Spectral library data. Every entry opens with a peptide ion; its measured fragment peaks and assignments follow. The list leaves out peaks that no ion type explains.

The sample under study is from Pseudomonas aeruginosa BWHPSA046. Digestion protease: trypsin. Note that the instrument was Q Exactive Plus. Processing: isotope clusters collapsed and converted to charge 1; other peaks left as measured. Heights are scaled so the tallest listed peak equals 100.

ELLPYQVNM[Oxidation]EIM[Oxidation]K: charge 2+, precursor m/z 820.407
129.102	7	y1-18
130.087	2	y1-17
136.076	10	imm. Y
147.113	4	y1
199.181	13	int LL-28
215.139	38	a2
225.124	12	b2-18
227.176	7	int LL
230.151	3	y2-64
233.129	23	int PY-28
243.134	51	b2
261.125	15	int PY
294.149	11	y2
356.220	4	b3
389.181	27	int PYQ
488.255	6	int PYQV
503.740	3	y8-18^2
512.748	4	y8^2
594.269	3	y9^2
634.299	3	y10-17^2
699.349	7	y11^2
797.356	15	y6
832.423	8	y7-64
896.427	22	y7
960.488	12	y8-64
1007.460	6	y8-17
1024.486	13	y8
1123.553	8	y9-64
1187.557	4	y9
1220.598	70	y10-64
1284.598	100	y10
Certainty: confident, 99%

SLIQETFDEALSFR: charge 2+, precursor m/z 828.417
314.208	9	b3
409.218	25	y3
571.307	9	b5
593.342	10	y5
722.378	14	y6
837.409	27	y7
984.473	40	y8
1085.528	84	y9
1196.574	13	y10-18
1214.569	100	y10
1324.608	30	y11-18
1342.623	62	y11
Certainty: confident, 99%

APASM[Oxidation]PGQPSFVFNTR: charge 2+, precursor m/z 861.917
175.119	3	y1
240.134	5	b3
283.140	4	int PGQ
327.167	5	b4
446.210	3	a5
456.191	4	b5-18
474.203	16	b5
537.273	5	y4
625.320	5	y11^2
826.398	6	y15^2
967.494	52	y8
1152.567	5	y10
1249.632	100	y11
Certainty: confident, 99%